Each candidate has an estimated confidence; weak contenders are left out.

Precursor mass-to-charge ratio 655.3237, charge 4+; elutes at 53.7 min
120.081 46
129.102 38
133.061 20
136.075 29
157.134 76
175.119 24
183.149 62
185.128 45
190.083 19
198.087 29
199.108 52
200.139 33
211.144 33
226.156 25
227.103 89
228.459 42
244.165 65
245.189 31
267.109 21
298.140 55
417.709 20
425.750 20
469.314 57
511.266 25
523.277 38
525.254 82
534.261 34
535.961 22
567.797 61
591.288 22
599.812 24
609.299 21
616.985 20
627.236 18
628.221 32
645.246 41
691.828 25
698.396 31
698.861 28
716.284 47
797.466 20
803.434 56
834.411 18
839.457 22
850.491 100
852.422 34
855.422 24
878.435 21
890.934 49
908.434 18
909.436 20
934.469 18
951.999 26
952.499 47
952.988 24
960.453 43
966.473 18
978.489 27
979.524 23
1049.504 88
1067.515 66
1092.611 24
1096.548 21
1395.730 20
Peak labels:
120.081,imm(F)
129.102,y1-18
226.156,y2-18
244.165,y2
298.140,int. EAP
425.750,y7(2+)
469.314,y4
535.961,y14(3+)
627.236,b6-18
628.221,b6-17
645.246,b6
716.284,b7
803.434,y14(2+)
850.491,y7
951.999,y17(2+)
952.499,y17(2+) iso1
1092.611,y9
1395.730,y12
First choice: QDGSQEAPEAPLSSELEPFHPKPK - good, 90%
Calculated mass: 2617.2660 Da | Explained intensity: 32% | Backbone bonds with an ion: 8 of 23 | Protein's organism: Homo sapiens | Measured neutral mass: 2617.266 Da | Order taken from the database: Q1-E6, P8-A10, P11-L12, S13-E15, L16-E17, P18-H20, P21-K22, P23-K24

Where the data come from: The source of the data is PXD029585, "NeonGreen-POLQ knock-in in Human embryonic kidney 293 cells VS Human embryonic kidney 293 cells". Biological source: Homo sapiens. Sample conditions: strain: HEK-293T; material: nuclear extract; extract: mNeonGreen-Trap immunoprecipitation. Digest: trypsin. Data were collected with HCD fragmentation on Orbitrap Exploris 480.